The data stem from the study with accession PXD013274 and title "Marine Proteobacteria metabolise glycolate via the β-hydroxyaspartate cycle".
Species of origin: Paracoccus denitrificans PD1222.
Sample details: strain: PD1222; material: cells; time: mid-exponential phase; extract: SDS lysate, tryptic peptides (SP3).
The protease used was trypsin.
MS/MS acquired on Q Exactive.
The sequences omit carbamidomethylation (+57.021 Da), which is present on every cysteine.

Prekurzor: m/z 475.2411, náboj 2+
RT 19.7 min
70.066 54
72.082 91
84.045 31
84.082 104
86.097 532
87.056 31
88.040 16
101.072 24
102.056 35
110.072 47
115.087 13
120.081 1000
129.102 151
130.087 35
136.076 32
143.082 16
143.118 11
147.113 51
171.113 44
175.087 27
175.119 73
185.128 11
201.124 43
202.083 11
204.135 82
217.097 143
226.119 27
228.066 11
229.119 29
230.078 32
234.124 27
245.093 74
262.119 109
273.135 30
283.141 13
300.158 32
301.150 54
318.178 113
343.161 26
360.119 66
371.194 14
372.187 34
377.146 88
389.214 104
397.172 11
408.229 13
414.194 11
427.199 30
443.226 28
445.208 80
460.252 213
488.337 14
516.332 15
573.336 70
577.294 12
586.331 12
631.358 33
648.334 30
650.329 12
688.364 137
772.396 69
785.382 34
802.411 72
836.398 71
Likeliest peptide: FNDLAANGK - 0.99
PTMs: none; Formula: C41H64N12O14; Calculated mass: 948.4665 Da; Precursor error: +1.2 ppm; Matched intensity: 76%; Backbone bonds with an ion: 8 of 8; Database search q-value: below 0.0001
Fragment annotation: y1 (147.113); y2 (204.135); y3 (318.178); y4 (389.214); y5 (460.252); y6 (573.336); y7 (688.364); y8 (802.411); b2 (262.119); b3 (377.146); y1-H2O (129.102); y1-NH3 (130.087); y3-NH3 (301.150); y4-NH3 (372.187); y5-NH3 (443.226); y8-NH3 (785.382); b2-NH3 (245.093); b3-NH3 (360.119); a2 (234.124); internal AA-CO (115.087); internal AA (143.082); internal LA (185.128); internal DL-CO (201.124); internal ND-CO (202.083); internal DL (229.119); internal ND (230.078); internal DLA (300.158); internal NDL (343.161); internal DLAA (371.194); imm(K-NH3) (84.082); imm(L/I) (86.097); imm(N) (87.056); imm(D) (88.040); imm(F) (120.081)